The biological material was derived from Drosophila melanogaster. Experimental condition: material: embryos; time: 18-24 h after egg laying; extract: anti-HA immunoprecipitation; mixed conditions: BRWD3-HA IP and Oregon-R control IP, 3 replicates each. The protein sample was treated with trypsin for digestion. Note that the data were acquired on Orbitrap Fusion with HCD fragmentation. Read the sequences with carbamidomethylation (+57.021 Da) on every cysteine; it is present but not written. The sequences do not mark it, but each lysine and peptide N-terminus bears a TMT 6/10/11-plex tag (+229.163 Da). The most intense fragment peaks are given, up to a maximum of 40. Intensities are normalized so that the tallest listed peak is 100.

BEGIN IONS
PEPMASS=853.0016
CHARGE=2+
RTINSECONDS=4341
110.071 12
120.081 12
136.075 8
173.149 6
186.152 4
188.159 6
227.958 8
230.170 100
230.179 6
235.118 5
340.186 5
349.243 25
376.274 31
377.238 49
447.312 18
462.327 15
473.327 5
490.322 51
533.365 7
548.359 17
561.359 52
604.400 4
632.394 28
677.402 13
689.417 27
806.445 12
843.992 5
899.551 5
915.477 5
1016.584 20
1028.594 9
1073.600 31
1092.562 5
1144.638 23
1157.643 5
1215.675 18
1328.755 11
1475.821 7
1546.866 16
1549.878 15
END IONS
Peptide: FLAAGPLEETAK
Match probability: 99%
Runners-up: n/a
Modifications: only the fixed ones; Chemical formula: C73[13C]8H131N15[15N]2O22; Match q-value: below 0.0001; Species: Drosophila melanogaster; Measured neutral mass: 1703.989 Da; Residues whose order the peaks leave open: P6-L7
Explained peaks: tag ion 230.170 | b(3) 561.359 | b(2) 490.322 | b(1) 377.238 | y(1) 376.274 | y(8) 1073.600 | b(4) 632.394 | b(5) 689.417 | a(1) 349.243 | y(9) 1144.638 | y(7) 1016.584 | y(10) 1215.675 | y(2) 447.312 | y(3) 548.359 | a(2) 462.327 | y(4) 677.402 | imm F 120.081 | y(5) 806.445 | y(11) 1328.755 | b(8) 1028.594 | a(3) 533.365 | b(7) 899.551 | b(9) 1157.643 | internal PLE 340.186 | precursor-18^2+ 843.992 | a(4) 604.400